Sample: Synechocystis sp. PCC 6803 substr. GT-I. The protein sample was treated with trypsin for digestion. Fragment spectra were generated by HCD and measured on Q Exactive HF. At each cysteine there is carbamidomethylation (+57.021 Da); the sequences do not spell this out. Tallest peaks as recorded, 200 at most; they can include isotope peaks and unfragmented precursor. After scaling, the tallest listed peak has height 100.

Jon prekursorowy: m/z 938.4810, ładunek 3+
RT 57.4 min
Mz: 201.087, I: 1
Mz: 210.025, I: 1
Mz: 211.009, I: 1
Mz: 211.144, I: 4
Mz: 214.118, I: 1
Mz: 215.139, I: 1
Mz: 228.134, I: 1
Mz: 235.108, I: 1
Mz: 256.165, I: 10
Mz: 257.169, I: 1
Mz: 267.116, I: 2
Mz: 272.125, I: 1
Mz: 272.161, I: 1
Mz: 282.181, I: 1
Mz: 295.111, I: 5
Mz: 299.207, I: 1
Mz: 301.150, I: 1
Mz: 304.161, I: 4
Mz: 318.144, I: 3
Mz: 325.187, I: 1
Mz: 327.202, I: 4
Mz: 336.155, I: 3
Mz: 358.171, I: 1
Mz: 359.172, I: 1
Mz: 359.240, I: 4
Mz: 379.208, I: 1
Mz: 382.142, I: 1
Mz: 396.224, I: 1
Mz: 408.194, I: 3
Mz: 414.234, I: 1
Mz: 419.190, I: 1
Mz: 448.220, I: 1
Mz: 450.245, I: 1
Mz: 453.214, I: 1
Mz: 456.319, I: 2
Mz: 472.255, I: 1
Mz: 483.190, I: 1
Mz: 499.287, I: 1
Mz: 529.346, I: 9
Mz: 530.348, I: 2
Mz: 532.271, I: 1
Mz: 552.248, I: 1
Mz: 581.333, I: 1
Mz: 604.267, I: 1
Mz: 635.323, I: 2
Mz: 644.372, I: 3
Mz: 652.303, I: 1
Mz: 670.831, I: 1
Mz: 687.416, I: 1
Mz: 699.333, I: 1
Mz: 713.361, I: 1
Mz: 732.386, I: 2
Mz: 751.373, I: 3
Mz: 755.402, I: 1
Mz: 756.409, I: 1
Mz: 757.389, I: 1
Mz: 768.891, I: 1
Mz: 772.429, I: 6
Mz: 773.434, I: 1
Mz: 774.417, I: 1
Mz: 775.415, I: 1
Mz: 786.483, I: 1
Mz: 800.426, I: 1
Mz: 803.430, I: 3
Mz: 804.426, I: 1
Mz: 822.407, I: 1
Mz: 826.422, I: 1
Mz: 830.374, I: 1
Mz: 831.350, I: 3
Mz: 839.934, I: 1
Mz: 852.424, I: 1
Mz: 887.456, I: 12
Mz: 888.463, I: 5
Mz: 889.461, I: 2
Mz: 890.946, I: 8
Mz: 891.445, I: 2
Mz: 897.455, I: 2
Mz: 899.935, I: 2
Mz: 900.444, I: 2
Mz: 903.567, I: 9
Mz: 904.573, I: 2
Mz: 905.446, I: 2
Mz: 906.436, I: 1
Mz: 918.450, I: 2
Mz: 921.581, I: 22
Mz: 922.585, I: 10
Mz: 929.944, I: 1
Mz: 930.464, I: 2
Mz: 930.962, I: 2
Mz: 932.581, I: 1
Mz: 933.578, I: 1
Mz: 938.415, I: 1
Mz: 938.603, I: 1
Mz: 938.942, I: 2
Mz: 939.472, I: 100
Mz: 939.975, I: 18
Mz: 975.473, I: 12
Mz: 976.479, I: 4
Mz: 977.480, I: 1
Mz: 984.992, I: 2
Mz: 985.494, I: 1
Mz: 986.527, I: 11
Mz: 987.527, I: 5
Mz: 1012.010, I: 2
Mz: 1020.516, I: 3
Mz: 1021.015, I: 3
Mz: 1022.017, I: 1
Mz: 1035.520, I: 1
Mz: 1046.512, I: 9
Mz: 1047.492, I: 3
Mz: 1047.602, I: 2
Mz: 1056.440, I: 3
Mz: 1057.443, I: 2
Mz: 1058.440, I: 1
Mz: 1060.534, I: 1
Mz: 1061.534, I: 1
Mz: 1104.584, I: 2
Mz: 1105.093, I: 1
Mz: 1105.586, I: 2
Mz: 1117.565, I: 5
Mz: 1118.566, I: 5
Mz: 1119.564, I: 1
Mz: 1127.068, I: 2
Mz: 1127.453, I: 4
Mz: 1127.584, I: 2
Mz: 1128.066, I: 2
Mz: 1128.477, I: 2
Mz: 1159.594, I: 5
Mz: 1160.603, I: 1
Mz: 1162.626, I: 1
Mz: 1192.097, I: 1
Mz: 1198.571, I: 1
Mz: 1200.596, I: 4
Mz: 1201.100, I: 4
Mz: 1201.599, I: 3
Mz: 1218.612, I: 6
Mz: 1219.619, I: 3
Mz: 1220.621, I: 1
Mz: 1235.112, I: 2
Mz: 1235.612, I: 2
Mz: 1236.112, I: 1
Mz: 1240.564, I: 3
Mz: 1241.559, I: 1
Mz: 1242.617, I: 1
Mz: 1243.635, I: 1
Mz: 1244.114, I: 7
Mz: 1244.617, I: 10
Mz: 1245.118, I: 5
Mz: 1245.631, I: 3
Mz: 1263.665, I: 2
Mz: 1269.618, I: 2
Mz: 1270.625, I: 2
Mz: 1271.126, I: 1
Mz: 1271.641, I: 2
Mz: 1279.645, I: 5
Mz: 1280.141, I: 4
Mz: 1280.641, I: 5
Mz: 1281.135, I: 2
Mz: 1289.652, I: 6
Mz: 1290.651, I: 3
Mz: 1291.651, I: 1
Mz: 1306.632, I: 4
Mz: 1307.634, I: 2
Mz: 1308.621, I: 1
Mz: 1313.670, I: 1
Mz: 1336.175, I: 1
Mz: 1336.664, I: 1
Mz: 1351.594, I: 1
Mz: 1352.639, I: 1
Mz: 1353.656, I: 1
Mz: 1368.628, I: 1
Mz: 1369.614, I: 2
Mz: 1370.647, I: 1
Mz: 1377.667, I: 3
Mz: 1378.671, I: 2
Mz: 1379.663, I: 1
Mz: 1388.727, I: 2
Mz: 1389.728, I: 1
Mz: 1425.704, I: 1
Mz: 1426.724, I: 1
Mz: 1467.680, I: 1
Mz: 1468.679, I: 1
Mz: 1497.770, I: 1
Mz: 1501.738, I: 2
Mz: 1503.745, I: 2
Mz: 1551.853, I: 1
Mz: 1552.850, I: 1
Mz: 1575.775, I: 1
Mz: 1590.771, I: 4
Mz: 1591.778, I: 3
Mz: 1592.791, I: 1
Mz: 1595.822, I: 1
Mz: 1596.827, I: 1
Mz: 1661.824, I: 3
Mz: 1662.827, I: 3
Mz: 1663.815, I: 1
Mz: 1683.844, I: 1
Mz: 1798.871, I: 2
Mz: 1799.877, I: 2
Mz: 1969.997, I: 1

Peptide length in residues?
Its length is 28 residues.

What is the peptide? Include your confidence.
- AALASFNVAGLHASDVATMVDQDGIAIR - near certain

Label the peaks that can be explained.
359.240: y3, 529.346: y5, 644.372: y6, 772.429: y7, 887.456: y8, 986.527: y9, 1117.565: y10, 1218.612: y11, 1289.652: y12, 1388.727: y13, 1503.745: y14, 1590.771: y15, 1661.824: y16, 1798.871: y17, 899.935: y17(2+), 984.992: y19(2+), 1020.516: y20(2+), 1127.068: y22(2+), 1200.596: y23(2+), 1244.114: y24(2+), 1279.645: y25(2+), 1336.175: y26(2+), 256.165: b3, 327.202: b4, 414.234: b5, 774.417: b8, 1425.704: b15, 713.361: b15(2+), 1595.822: b17, 755.402: y7-17, 822.407: y16-18(2+), 890.946: y17-18(2+), 1012.010: y20-17(2+), 1061.534: y21-17(2+), 1118.566: y22-17(2+), 1192.097: y23-17(2+), 1235.112: y24-18(2+), 1270.625: y25-18(2+), 396.224: b5-18, 757.389: b8-17, 839.934: b18-18(2+), 905.446: b19-18(2+), 299.207: a4, 214.118: int. NV, 228.134: int. VAG, 235.108: int. SF, 272.161: int. LAS, 379.208: int. AGLH, 448.220: int. SFNV, 257.169: b3+i, 530.348: y5+i, 756.409: y7-17+i, 773.434: y7+i, 775.415: b8+i, 888.463: y8+i, 889.461: y8+2i, 891.445: y17-18(2+)+i, 900.444: y17(2+)+i, 985.494: y19(2+)+i, 987.527: y9+i, 1021.015: y20(2+)+i, 1201.100: y23(2+)+i, 1201.599: y23(2+)+2i, 1219.619: y11+i, 1220.621: y11+2i, 1235.612: y24-18(2+)+i, 1236.112: y24-18(2+)+2i, 1244.617: y24(2+)+i, 1245.118: y24(2+)+2i, 1271.126: y25-18(2+)+i, 1280.141: y25(2+)+i, 1280.641: y25(2+)+2i, 1281.135: y25(2+)+3i, 1290.651: y12+i, 1291.651: y12+2i, 1389.728: y13+i, 1591.778: y15+i, 1592.791: y15+2i, 1596.827: b17+i, 1662.827: y16+i, 1799.877: y17+i

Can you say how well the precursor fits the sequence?
The calculated value is m/z 938.4799, and the resulting error is +1.2 ppm.

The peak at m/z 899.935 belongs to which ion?
m/z 899.935 is identified as y17(2+), representing the last 17 residues (HASDVATMVDQDGIAIR), charge 2+.

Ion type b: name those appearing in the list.
b3, b4, b5, b8, b15 and b17.